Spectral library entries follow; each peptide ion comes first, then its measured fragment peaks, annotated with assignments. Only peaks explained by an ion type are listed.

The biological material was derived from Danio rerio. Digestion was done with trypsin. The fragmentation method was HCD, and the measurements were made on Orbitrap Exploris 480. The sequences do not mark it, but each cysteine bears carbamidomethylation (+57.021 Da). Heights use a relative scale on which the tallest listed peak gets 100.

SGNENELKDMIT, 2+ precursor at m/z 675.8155
120.066 : 36.5 [y(1)]
145.062 : 18.3 [b(2)]
215.138 : 40.6 [y(2)-H2O]
233.151 : 16.2 [y(2)]
259.104 : 17.4 [b(3)]
485.714 : 22.2 [b(9)-NH3++]
494.224 : 54.9 [b(9)++]
607.312 : 18.1 [y(5)]
614.204 : 15.1 [b(6)-NH3]
631.237 : 15.3 [b(6)]
727.299 : 16.6 [b(7)-NH3]
969.415 : 19.2 [b(9)-H2O]
970.423 : 23.9 [b(9)-NH3]
987.437 : 100.0 [b(9)]
1101.452 : 18.3 [b(10)-NH3]
1118.484 : 91.4 [b(10)]
Conf.: 99%

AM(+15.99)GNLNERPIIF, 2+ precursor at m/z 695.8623
120.081 : 81.1 [immonium F]
155.082 : 23.9 [b(2)-CH4SO]
166.087 : 32.1 [y(1)]
219.080 : 34.6 [b(2)]
645.411 : 26.3 [y(5)]
774.455 : 16.9 [y(6)]
888.492 : 54.2 [y(7)]
1001.590 : 39.2 [y(8)]
1112.555 : 17.9 [b(10)]
1115.624 : 21.4 [y(9)]
1172.644 : 100.0 [y(10)]
Conf.: 99%

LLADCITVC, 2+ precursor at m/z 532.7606
133.043 : 19.7 [immonium C(cam)]
173.128 : 4.6 [internal TV-CO]
179.049 : 100.0 [y(1)]
197.129 : 1.4 [internal IT-H2O]
199.181 : 11.6 [a(2)]
201.124 : 4.3 [internal TV]
215.139 : 1.2 [internal IT]
227.176 : 8.1 [b(2)]
246.128 : 2.2 [internal CI-CO]
274.122 : 4.2 [internal CI]
276.065 : 4.4 [internal DC]
278.117 : 16.7 [y(2)]
296.198 : 4.7 [internal ITV-H2O]
298.213 : 1.6 [b(3)]
300.155 : 2.1 [internal LAD]
314.207 : 1.5 [internal ITV]
347.103 : 7.7 [internal ADC]
357.159 : 5.6 [internal CIT-H2O]
375.170 : 2.9 [internal CIT]
379.166 : 1.8 [y(3)]
389.151 : 2.2 [internal DCI]
413.242 : 3.8 [b(4)]
460.188 : 4.8 [internal LADC]
490.197 : 1.5 [internal DCIT]
545.278 : 2.5 [a(5)]
573.268 : 7.0 [b(5)]
658.363 : 1.3 [a(6)]
686.355 : 1.7 [b(6)]
769.393 : 3.2 [b(7)-H2O]
787.404 : 1.2 [b(7)]
Conf.: 99%

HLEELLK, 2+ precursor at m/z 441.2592
110.071 : 100.0 [immonium H]
129.102 : 63.7 [y(1)-H2O]
130.086 : 39.3 [y(1)-NH3]
147.113 : 75.7 [y(1)]
223.154 : 19.4 [a(2)]
251.150 : 25.0 [b(2)]
260.197 : 11.8 [y(2)]
359.207 : 45.3 [b(6)-H2O++]
372.179 : 16.8 [internal LEE]
380.193 : 8.8 [b(3)]
491.228 : 7.5 [b(4)-H2O]
509.235 : 43.9 [b(4)]
604.319 : 12.2 [b(5)-H2O]
613.352 : 9.0 [y(5)-H2O]
631.366 : 18.2 [y(5)]
707.410 : 7.9 [a(6)]
735.394 : 14.4 [b(6)]
744.454 : 20.7 [y(6)]
Conf.: 99%